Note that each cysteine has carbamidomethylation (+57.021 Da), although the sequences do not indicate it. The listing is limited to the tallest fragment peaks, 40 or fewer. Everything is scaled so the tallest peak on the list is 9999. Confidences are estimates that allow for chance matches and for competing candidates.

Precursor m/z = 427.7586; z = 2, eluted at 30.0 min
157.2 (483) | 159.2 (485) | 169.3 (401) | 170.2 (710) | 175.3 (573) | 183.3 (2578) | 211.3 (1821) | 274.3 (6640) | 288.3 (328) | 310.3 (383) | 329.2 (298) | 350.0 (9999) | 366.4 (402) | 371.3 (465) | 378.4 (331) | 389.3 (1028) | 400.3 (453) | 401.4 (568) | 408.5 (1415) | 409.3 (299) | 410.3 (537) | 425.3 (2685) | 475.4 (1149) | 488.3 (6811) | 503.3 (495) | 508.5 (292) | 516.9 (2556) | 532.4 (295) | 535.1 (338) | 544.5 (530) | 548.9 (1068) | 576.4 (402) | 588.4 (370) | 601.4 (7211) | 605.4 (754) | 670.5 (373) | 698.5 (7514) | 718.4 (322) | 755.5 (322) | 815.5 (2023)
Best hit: GVPLVDVR
Match confidence: 0.99
Modified residues: none | Calculated mass: 853.5022 Da | Mass error: +0.6 ppm | Share of listed intensity explained: 61% | Cleavages seen: 6 of 7 | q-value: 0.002 | Precursor neutral mass: 853.503 Da
Explained peaks: {"y1": 175.3, "y2": 274.3, "y6++": 350.0, "y3-H2O": 371.3, "y3": 389.3, "y4": 488.3, "y5": 601.4, "y6": 698.5}

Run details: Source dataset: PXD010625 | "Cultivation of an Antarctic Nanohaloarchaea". Protein cleavage by trypsin. The peptides were measured on Orbitrap Fusion Lumos. The fragment scans are low resolution (about ±0.5 m/z).